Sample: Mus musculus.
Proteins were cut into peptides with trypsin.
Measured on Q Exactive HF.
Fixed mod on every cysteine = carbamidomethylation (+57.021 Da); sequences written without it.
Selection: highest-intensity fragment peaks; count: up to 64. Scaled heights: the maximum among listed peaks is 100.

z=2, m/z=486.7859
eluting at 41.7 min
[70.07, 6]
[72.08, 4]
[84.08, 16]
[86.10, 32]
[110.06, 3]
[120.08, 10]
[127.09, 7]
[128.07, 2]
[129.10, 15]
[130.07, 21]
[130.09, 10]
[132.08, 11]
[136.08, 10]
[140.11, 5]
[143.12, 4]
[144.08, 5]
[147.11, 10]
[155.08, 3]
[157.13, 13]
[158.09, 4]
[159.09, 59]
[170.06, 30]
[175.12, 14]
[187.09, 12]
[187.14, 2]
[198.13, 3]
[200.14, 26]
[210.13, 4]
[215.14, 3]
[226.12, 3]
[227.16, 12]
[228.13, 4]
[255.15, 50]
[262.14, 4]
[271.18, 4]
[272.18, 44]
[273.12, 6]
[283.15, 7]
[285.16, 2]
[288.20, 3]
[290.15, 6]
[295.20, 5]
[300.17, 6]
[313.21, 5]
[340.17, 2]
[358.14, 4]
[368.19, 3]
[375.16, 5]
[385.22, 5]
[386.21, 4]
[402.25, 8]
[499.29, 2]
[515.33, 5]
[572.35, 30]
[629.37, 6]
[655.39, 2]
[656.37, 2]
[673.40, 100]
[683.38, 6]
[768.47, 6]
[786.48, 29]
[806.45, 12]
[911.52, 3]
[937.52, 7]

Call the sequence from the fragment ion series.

The uncharged mass of the precursor at m/z 486.7859 (2+) is 971.557 Da.

y ladder from the C-terminus, baseline water + proton = 19.018:
y1 175.12: +156.10 = R
y2 288.20: +113.08 = L/I
y3 402.25: +114.05 = N
y4 515.33: +113.08 = L/I
y5 572.35: +57.02 = G
y6 673.40: +101.05 = T
y7 786.48: +113.08 = L/I
Last y ion to MH+: 186.08 = W

Answer: the peptide is WLTGLNLR, with calculated mass 971.555 Da. The masses do not tell L from I, so that choice is not read from the ladders.

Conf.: firm, 99%
Ion assignments: 673.40 y(6), 159.09 imm. W, 272.18 a(2), 86.10 imm. L/I, 572.35 y(5), 786.48 y(7), 175.12 y(1), 402.25 y(3), 768.47 y(7)-H2O, 300.17 b(2), 385.22 y(3)-NH3, 515.33 y(4), 228.13 internal LN, 158.09 y(1)-NH3, 271.18 y(2)-NH3, 386.21 internal TGLN, 288.20 y(2), 215.14 internal LT, 656.37 y(6)-NH3, 655.39 y(6)-H2O, 285.16 internal GLN, 187.14 internal LT-CO